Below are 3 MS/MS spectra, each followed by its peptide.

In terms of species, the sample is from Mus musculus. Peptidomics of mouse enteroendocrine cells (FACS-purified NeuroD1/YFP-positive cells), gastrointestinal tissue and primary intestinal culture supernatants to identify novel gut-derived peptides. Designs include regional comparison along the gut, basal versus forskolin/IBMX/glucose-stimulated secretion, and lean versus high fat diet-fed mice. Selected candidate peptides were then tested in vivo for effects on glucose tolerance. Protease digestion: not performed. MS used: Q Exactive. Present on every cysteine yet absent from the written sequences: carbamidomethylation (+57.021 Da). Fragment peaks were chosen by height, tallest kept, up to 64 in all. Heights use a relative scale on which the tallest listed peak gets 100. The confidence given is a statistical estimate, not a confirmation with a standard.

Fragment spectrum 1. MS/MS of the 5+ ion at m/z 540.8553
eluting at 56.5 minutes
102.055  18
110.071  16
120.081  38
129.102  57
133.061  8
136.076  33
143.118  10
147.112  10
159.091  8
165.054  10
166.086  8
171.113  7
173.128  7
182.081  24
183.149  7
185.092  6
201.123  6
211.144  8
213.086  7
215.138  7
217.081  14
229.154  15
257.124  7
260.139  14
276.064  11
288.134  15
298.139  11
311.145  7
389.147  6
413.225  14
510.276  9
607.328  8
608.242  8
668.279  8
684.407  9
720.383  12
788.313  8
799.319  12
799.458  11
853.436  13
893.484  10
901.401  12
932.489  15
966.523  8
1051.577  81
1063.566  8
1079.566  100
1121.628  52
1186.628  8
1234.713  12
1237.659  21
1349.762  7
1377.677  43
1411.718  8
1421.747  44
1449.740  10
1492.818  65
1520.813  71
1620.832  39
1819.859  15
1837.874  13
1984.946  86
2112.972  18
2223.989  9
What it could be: {"TWGNQEFEQSKRKNPAMYENDK": 0.90}
Matched intensity: 26%; Order taken from the database: T1-W2, G3-E6, E8-A16, Y18-D21
Fragment assignments: 102.055 is Imm-E | 120.081 is Imm-F | 129.102 is y1-H2O | 136.076 is Imm-Y | 147.112 is y1 | 159.091 is Imm-W | 260.139 is a2 | 288.134 is b2 | 668.279 is y5 | 799.319 is y6 | 1819.859 is y15-H2O | 1837.874 is y15 | 1984.946 is y16

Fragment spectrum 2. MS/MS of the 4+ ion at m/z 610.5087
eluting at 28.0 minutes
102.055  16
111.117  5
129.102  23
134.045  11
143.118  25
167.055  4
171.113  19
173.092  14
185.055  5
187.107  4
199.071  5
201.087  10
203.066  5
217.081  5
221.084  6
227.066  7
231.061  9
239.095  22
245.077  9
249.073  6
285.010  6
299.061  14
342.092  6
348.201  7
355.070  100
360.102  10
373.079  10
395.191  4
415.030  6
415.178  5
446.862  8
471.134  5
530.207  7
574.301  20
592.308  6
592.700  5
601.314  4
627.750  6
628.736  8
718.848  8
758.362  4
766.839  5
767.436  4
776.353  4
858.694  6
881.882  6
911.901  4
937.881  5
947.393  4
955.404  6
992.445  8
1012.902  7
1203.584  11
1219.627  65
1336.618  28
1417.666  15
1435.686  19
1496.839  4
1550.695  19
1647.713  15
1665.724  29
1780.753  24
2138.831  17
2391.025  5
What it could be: {"VAEDDEDDDVDTKKQKTEEDD": 0.99}
Matched intensity: 39%; Order taken from the database: V1-A2, E3-D4, D11-K13, K14-E19
Fragment assignments: 102.055 is Imm-E | 134.045 is y1 | 143.118 is a2 | 171.113 is b2 | 231.061 is y2-H2O | 249.073 is y2 | 360.102 is y3-H2O | 415.178 is b4 | 530.207 is b5 | 766.839 is y13-H2O++ | 881.882 is y15-H2O++ | 955.404 is y16++ | 992.445 is y8 | 1012.902 is y17++ | 1203.584 is y10-H2O | 1336.618 is y11 | 1417.666 is y12-H2O | 1435.686 is y12 | 1550.695 is y13 | 1647.713 is y14-H2O | 1665.724 is y14 | 1780.753 is y15

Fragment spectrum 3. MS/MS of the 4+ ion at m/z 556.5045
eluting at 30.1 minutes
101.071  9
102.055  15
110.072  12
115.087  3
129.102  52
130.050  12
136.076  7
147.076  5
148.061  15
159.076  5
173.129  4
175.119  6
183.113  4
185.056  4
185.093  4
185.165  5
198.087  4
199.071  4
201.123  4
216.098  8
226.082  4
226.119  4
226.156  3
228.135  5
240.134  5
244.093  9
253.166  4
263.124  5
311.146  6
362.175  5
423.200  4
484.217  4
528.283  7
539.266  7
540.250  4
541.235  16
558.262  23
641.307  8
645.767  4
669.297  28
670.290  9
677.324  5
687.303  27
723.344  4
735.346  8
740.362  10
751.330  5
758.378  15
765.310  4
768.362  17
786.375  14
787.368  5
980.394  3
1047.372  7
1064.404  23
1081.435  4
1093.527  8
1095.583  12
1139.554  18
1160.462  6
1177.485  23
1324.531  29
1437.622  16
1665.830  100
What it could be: {"ETRDGQVINETSQHHDDLE": 0.90}
Matched intensity: 35%; Order taken from the database: E1-Q6, N9-E10, S12-Q13, H14-L18
Fragment assignments: 101.071 is Imm-Q | 102.055 is a1 | 110.072 is Imm-H | 130.050 is y1-H2O | 148.061 is y1 | 484.217 is b4-H2O | 541.235 is y9++ | 669.297 is b6-H2O | 670.290 is b6-NH3 | 687.303 is b6 | 758.378 is a7 | 765.310 is y6 | 768.362 is b7-H2O | 786.375 is b7 | 980.394 is y8 | 1081.435 is y9 | 1324.531 is y11 | 1437.622 is y12